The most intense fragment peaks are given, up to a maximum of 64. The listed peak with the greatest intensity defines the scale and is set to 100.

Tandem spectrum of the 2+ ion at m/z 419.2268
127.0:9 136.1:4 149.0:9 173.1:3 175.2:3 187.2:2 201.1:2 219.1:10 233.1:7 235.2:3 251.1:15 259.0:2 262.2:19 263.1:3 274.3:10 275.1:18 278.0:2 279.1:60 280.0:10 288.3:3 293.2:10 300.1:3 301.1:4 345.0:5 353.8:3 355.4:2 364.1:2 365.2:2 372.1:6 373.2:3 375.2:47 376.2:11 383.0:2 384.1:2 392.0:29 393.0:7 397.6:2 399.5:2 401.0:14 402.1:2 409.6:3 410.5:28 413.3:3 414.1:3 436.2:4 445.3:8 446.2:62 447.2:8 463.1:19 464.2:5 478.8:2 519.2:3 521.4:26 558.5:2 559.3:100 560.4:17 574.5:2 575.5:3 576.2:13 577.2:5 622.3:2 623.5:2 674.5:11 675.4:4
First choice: YDLAISR
Conf.: leaning, 65%
Alternative assignments: YDIALSR (doubtful, 35%)
These differ only by I and L, which have the same mass.
Measured neutral mass: 836.439 Da
Interpreted peaks for the leading candidate: y1 = 175.2; y2 = 262.2; y3 = 375.2; y4 = 446.2; y5 = 559.3; y6 = 674.5; b2 = 279.1; b4 = 463.1; b5 = 576.2; b4-H2O = 445.3; a2 = 251.1; parent-H2O^2 = 410.5; y3 13C = 376.2; y4 13C = 447.2; b4 13C = 464.2; y5 13C = 560.4; b5 13C = 577.2; y6 13C = 675.4

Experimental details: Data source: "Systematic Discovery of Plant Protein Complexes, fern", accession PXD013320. The sample is from Ceratopteris richardii. Experimental condition: run type: fraction series; material: frond extract; extract: native extract, size exclusion chromatography. Digestion protease: trypsin. Data acquired on Orbitrap Fusion. Low-resolution MS/MS; allow 0.5 m/z on fragment masses.